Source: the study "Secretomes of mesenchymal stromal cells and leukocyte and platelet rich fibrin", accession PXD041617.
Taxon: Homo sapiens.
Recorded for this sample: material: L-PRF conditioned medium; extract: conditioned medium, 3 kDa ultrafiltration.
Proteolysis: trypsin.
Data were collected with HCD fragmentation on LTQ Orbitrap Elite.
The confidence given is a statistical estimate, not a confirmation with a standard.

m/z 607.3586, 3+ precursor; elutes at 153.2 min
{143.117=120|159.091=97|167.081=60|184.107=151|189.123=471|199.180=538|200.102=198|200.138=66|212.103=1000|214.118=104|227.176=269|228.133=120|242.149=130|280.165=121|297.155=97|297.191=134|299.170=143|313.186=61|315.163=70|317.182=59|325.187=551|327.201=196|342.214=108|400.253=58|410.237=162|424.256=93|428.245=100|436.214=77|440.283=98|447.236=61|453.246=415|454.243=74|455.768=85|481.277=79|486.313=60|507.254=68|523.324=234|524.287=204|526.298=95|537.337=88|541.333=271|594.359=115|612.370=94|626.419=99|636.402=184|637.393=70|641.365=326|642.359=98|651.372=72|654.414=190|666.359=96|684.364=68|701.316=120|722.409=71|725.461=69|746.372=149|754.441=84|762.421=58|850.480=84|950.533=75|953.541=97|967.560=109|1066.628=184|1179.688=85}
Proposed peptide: LLGGVTIAQGGVLPNIQAV
Match probability: 99%
Formula: C82H142N22O24
Monoisotopic mass: 1819.0567 Da
Precursor error: -1.5 ppm
Intensity explained: 53%
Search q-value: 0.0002
Measured neutral mass: 1819.054 Da
Residues the ladder does not order: G3-V5, Q9-G11, P14-I16, A18-V19
Labelled peaks:
{143.117=120 <unassigned>|159.091=97 <unassigned>|167.081=60 <unassigned>|184.107=151 <unassigned>|189.123=471 <y2>|199.180=538 <a2>|200.102=198 <unassigned>|200.138=66 <unassigned>|212.103=1000 <unassigned>|214.118=104 <int(GGV)>|227.176=269 <b2>|228.133=120 <int(LGG)>|242.149=130 <unassigned>|280.165=121 <unassigned>|297.155=97 <unassigned>|297.191=134 <unassigned>|299.170=143 <y3-H2O>|313.186=61 <int(IAQ)>|315.163=70 <unassigned>|317.182=59 <y3>|325.187=551 <int(LPN)>|327.201=196 <int(LGGV)>|342.214=108 <unassigned>|400.253=58 <unassigned>|410.237=162 <unassigned>|424.256=93 <int(VLPN)>|428.245=100 <unassigned>|436.214=77 <unassigned>|440.283=98 <b5>|447.236=61 <unassigned>|453.246=415 <int(PNIQ)>|454.243=74 <unassigned>|455.768=85 <unassigned>|481.277=79 <unassigned>|486.313=60 <unassigned>|507.254=68 <unassigned>|523.324=234 <b6-H2O>|524.287=204 <int(PNIQA)>|526.298=95 <unassigned>|537.337=88 <unassigned>|541.333=271 <b6>|594.359=115 <unassigned>|612.370=94 <unassigned>|626.419=99 <a7>|636.402=184 <b7-H2O>|637.393=70 <unassigned>|641.365=326 <y6>|642.359=98 <unassigned>|651.372=72 <unassigned>|654.414=190 <b7>|666.359=96 <unassigned>|684.364=68 <unassigned>|701.316=120 <unassigned>|722.409=71 <unassigned>|725.461=69 <b8>|746.372=149 <unassigned>|754.441=84 <y7>|762.421=58 <unassigned>|850.480=84 <unassigned>|950.533=75 <b11-NH3>|953.541=97 <unassigned>|967.560=109 <b11>|1066.628=184 <b12>|1179.688=85 <b13>}